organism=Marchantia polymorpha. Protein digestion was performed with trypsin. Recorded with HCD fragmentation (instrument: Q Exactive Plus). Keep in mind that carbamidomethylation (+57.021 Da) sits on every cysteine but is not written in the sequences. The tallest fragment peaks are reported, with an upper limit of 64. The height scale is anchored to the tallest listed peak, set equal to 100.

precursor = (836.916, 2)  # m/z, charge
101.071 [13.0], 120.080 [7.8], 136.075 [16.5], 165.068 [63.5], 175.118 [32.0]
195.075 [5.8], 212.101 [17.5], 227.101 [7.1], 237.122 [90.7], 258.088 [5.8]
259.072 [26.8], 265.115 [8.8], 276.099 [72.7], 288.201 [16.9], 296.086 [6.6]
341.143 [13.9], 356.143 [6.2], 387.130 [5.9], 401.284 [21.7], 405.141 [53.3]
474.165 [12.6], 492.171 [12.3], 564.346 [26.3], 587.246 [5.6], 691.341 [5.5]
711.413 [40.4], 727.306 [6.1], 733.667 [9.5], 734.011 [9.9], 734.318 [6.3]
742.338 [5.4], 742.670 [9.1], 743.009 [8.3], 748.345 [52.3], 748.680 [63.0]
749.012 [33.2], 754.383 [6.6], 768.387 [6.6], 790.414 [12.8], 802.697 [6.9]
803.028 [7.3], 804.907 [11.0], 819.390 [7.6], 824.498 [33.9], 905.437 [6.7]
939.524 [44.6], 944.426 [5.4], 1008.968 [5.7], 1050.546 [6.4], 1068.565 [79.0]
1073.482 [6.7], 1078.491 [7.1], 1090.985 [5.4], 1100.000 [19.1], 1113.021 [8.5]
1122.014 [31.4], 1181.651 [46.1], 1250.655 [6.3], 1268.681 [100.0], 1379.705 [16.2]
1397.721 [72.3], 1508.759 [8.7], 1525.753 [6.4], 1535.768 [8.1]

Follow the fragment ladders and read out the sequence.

The precursor m/z of 836.916 at charge 2+ translates to a neutral mass of 1671.817 Da.

y series | from C-terminus | start H2O + H+ (19.018):
y1 175.118: +156.100 = R
y2 288.201: +113.083 = L/I
y3 401.284: +113.083 = L/I
y4 564.346: +163.062 = Y
y5 711.413: +147.067 = F
y6 824.498: +113.085 = L/I
y7 939.524: +115.026 = D
y8 1068.565: +129.041 = E
y9 1181.651: +113.086 = L/I
y10 1268.681: +87.030 = S
y11 1397.721: +129.040 = E
Step from the last y ion to MH+: 275.10 = a gap (could be M(+15.99) + Q, in either order)

b ladder, read from the N-terminal end, beginning with a proton (1.007):
b2 276.099: +275.092 = a gap (could be M(+15.99) + Q, in either order)
b3 405.141: +129.042 = E
b4 492.171: +87.030 = S

What the steps support is (275.092 Da)ESLEDLFYLLR; they leave the rest open. I and L are not distinguished.

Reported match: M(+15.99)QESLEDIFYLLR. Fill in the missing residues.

275.092: M(+15.99)Q, 275.094 by calculation
Whole peptide: calculated 1671.818 Da, measured 1671.817.

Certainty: very strong
Explained peaks:
imm. Q	101.071
imm. F	120.080
imm. Y	136.075
y1	175.118
b2-CH4SO	212.101
b2-H2O	258.088
b2-NH3	259.072
b2	276.099
y2	288.201
b3-CH4SO	341.143
b3-H2O	387.130
y3	401.284
b3	405.141
b4-H2O	474.165
b4	492.171
y4	564.346
b5-H2O	587.246
y5	711.413
y12-H2O 2+	754.383
prec-CH4SO 2+	804.907
y6	824.498
y7	939.524
y8-H2O	1050.546
y8	1068.565
y9	1181.651
y10	1268.681
y11-H2O	1379.705
y11	1397.721
y12-NH3	1508.759